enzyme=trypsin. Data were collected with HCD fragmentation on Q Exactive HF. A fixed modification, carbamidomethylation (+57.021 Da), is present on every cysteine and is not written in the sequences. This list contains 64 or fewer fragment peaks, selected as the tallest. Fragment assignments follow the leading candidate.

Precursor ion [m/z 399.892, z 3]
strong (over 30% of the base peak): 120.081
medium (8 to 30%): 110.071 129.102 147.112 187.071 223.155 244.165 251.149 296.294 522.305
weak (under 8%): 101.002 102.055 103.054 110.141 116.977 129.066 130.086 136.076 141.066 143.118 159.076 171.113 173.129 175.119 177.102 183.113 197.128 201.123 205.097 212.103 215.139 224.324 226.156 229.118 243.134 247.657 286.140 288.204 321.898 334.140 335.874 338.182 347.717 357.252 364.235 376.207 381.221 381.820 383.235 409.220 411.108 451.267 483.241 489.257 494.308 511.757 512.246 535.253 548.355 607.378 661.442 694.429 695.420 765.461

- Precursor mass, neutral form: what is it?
  1196.654 Da, where the mass equals 3 times (m/z − 1.00728).

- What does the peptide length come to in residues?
  Number of residues: 11.

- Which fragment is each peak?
  147.112 is y1 | 244.165 is y2 | 357.252 is y3 | 494.308 is y4 | 247.657 is y4++ | 694.429 is y6 | 347.717 is y6++ | 765.461 is y7 | 383.235 is y7++ | 205.097 is b2 | 334.140 is b3 | 129.102 is y1-H2O | 130.086 is y1-NH3 | 226.156 is y2-H2O | 177.102 is a2 | 141.066 is int(AS-H2O) | 143.118 is int(VA-CO) | 159.076 is int(AS) | 171.113 is int(VA) | 173.129 is int(SI-CO) | 183.113 is int(SI-H2O) | 187.071 is int(GE) | 201.123 is int(SI) | 223.155 is int(IH-CO) | 229.118 is int(EV) | 251.149 is int(IH) | 286.140 is int(GEV) | 338.182 is int(SIH) | 364.235 is int(IHL) | 409.220 is int(ASIH) | 451.267 is int(SIHL) | 102.055 is E immonium | 110.071 is H immonium | 120.081 is F immonium

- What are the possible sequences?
  FGEVASIHLPK [0.99]

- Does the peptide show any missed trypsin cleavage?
  Count: 0.